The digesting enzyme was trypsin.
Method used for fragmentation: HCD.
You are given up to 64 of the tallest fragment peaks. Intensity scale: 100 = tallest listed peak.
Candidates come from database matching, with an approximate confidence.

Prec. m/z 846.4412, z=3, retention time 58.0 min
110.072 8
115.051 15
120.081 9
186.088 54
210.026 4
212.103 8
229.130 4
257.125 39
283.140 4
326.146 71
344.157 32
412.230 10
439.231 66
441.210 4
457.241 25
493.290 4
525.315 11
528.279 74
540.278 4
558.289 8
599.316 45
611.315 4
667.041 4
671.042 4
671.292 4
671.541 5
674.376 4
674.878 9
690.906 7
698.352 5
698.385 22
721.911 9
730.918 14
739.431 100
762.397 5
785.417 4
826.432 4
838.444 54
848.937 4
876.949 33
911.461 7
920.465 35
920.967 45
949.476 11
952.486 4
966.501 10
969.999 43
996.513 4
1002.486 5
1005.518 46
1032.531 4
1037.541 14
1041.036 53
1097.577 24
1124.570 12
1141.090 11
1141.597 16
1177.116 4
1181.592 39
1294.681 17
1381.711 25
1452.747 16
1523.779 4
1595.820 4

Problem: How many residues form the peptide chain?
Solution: A total of 28 residues.

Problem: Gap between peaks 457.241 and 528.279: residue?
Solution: The residue mass of alanine (A) is 71.037, which matches the gap of 71.038.

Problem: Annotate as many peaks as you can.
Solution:
- 412.230: y4
- 525.315: y5 +L
- 838.444: y8 +PTD
- 966.501: y9 +Q
- 1037.541: y10 +A
- 1124.570: y11 +S
- 1181.592: y12 +G
- 1294.681: y13 +L
- 1381.711: y14 +S
- 1452.747: y15 +A
- 1523.779: y16 +A
- 762.397: y16(2+)
- 876.949: y19(2+) +GTA
- 920.465: y20(2+) +S
- 969.999: y21(2+) +V
- 1005.518: y22(2+) +A
- 1041.036: y23(2+) +A
- 1097.577: y24(2+) +L
- 1141.090: y25(2+) +S
- 115.051: b1 +(carb)-A
- 186.088: b2 +A
- 257.125: b3 +A
- 344.157: b4 +S
- 457.241: b5 +L
- 528.279: b6 +A
- 599.316: b7 +A
- 698.385: b8 +V
- 785.417: b9 +S
- 949.476: y9-NH3
- 911.461: y20-H2O(2+)
- 1032.531: y23-NH3(2+)
- 326.146: b4-H2O
- 439.231: b5-H2O
- 996.513: b12-H2O
- 229.130: a3
- 110.072: imm H
- 920.967: y20(2+) 13C
- 1141.597: y25(2+) 13C

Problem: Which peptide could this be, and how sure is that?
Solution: (carb)-AAASLAAVSGTAAASLGSAQPTDLGAHK, 99%

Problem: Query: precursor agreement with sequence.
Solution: A theoretical m/z of 846.4367 puts the error at +5.4 ppm.

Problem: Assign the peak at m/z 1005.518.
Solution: Peak m/z 1005.518 -> y22(2+): the last 22 residues (AVSGTAAASLGSAQPTDLGAHK), charge 2+.